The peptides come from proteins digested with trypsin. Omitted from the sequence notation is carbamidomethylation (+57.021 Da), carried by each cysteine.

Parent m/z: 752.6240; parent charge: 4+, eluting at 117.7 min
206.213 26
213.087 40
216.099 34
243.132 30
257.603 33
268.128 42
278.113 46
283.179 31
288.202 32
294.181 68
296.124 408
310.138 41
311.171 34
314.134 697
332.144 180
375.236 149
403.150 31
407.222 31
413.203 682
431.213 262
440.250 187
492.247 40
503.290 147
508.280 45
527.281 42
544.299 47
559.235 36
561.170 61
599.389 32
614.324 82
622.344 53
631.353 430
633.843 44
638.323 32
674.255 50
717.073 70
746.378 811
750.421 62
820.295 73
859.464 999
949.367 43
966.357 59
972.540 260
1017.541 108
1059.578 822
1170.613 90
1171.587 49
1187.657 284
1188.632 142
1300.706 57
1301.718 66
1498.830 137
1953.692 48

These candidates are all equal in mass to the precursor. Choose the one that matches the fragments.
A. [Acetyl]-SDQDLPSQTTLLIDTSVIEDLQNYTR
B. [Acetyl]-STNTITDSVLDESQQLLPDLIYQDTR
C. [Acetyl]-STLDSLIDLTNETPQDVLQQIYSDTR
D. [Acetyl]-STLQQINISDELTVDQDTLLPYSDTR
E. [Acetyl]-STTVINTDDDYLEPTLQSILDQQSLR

E, which is [Acetyl]-STTVINTDDDYLEPTLQSILDQQSLR.

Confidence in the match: 0.99
Assigned peaks: b2-H2O = 213.087, int(NT) = 216.099, int(LE) = 243.132, y2 = 288.202, b3-H2O = 314.134, b3 = 332.144, y3 = 375.236, b4-H2O = 413.203, b4 = 431.213, int(PTLQ) = 440.250, y4 = 503.290, int(PTLQS) = 527.281, b5 = 544.299, y5-NH3 = 614.324, y5 = 631.353, y6 = 746.378, y7 = 859.464, y8 = 972.540, y9 = 1059.578, y10-NH3 = 1170.613, y10 = 1187.657, y11 = 1300.706, y11 isotope = 1301.718, y13 = 1498.830